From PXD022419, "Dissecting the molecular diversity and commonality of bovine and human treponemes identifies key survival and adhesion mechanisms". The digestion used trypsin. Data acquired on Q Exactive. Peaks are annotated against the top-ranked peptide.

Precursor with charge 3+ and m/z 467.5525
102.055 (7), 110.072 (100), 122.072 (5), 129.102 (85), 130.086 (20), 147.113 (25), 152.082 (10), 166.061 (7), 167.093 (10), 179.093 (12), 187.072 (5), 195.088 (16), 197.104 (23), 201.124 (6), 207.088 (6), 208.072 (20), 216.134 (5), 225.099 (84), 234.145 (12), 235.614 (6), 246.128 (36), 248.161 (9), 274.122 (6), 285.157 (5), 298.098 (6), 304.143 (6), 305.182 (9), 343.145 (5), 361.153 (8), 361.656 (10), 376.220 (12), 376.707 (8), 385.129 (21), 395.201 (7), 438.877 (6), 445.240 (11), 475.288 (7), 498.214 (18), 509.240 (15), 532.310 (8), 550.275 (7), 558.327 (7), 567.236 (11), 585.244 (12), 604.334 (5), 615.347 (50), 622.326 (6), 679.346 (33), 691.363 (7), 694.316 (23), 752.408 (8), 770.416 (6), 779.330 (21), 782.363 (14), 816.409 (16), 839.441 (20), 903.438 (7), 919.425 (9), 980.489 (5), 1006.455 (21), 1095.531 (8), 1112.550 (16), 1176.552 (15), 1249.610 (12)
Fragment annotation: 110.07 immonium H, 129.10 y1-H2O, 130.09 y1-NH3, 147.11 y1, 167.09 int(HG-CO), 195.09 int(HG), 197.10 a2, 201.12 int(IS), 207.09 b2-H2O, 225.10 b2, 246.13 int(C[Carbamidomethyl]I-CO), 248.16 y2, 274.12 int(C[Carbamidomethyl]I), 285.16 int(GIN), 298.10 int(HC[Carbamidomethyl]), 343.15 int(C[Carbamidomethyl]IS-H2O), 361.15 int(C[Carbamidomethyl]IS), 361.66 b6++, 385.13 b3, 395.20 y3, 445.24 y4-CH4SO, 498.21 b4, 509.24 y4, 558.33 y5-CH4SO, 567.24 b5-H2O, 585.24 b5, 615.35 y6-CH4SO, 622.33 y5, 679.35 y6, 752.41 y7-CH4SO, 779.33 b7, 816.41 y7, 839.44 y8-CH4SO, 903.44 y8, 1006.46 b9, 1112.55 y10-CH4SO, 1176.55 y10, 1249.61 y11-CH4SO
Candidate peptides:
  SHC[Carbamidomethyl]ISHGINM[Oxidation]TK [0.99]
PTMs: carbamidomethylation on C3 and oxidation on M10 | Molecular formula: C56H93N19O19S2 | Monoisotopic mass: 1399.6337 Da | Error: +1.4 ppm | Share of listed intensity explained: 77% | Backbone bonds with an ion: 10 of 11 | Peptide ends: one end was not made by the enzyme | Order not shown by the fragments: S1-H2